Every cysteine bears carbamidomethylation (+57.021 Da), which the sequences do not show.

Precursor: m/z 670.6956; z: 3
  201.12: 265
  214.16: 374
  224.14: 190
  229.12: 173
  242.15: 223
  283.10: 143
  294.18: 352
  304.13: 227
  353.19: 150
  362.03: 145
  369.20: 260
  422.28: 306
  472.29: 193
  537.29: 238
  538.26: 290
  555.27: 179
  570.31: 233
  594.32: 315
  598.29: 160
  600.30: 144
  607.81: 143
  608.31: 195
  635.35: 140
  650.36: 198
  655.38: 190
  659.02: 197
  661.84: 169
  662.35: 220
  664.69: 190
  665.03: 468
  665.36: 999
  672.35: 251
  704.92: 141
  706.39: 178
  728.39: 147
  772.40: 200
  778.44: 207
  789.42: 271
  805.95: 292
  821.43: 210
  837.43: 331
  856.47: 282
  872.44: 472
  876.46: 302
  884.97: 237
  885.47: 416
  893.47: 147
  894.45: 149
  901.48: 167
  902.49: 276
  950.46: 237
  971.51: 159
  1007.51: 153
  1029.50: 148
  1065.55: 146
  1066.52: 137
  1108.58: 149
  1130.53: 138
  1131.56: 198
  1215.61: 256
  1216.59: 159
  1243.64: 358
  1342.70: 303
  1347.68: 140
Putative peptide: not identified
Neutral mass: 2009.065 Da

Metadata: The biological source of the sample is Galleria mellonella. Recorded for this sample: material: saliva; time: larva; medium: beeswax. Protease used: trypsin. Instrument | Q Exactive HF.